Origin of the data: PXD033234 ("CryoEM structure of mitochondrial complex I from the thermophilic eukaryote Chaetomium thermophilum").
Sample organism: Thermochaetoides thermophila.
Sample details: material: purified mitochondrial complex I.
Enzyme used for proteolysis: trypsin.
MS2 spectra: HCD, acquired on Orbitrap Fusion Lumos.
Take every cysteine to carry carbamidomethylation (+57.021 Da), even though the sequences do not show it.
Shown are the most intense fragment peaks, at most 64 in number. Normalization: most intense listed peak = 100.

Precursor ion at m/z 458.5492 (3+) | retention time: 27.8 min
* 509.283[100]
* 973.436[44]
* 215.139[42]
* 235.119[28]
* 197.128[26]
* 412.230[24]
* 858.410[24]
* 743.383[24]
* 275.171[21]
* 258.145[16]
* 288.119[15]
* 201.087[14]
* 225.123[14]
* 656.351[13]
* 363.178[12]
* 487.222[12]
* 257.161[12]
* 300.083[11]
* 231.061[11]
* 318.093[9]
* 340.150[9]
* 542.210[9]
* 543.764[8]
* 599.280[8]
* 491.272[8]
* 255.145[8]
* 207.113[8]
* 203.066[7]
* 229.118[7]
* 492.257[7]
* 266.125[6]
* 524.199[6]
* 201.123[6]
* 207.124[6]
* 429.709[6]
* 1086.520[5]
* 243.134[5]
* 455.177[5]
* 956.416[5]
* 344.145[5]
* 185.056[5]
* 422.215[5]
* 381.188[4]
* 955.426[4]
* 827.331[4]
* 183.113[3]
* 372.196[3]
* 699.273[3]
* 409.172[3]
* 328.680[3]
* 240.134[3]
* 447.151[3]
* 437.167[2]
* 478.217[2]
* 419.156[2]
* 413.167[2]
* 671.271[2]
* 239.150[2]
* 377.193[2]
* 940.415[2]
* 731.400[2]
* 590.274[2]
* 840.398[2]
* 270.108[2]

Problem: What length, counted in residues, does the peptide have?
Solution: A total of 12 residues.

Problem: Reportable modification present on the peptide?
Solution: No.

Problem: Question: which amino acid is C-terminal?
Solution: K = lysine.

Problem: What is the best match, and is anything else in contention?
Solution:
- SAELDDSFPHQK: very strong

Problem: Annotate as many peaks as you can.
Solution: 185.06: int DS-H2O; 201.09: int AE; 201.12: int LD-CO; 203.07: int DS; 207.12: int PH-CO; 215.14: int EL-CO; 225.12: int EL-H2O; 229.12: int LD; 231.06: int DD; 235.12: int PH; 243.13: int EL; 255.15: y4++; 257.16: y2-H2O+; 258.15: y2-NH3+; 266.13: int HQ; 270.11: b3-H2O+; 275.17: y2+; 288.12: b3+; 300.08: int DDS-H2O; 318.09: int DDS; 328.68: y5++; 344.15: int LDD; 363.18: int PHQ; 372.20: y6++; 412.23: y3+; 429.71: y7++; 478.22: y8-H2O++; 487.22: y8++; 491.27: y4-H2O+; 492.26: y4-NH3+; 509.28: y4+; 543.76: y9++; 599.28: y10-H2O++; 656.35: y5+; 743.38: y6+; 840.40: y7-H2O+; 858.41: y7+; 955.43: y8-H2O+; 956.42: y8-NH3+; 973.44: y8+; 1086.52: y9+

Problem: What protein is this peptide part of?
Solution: Putative dihydroorotate protein (CTHT_0037330, G0S7X5, Chaetomium thermophilum), residues 423 to 434.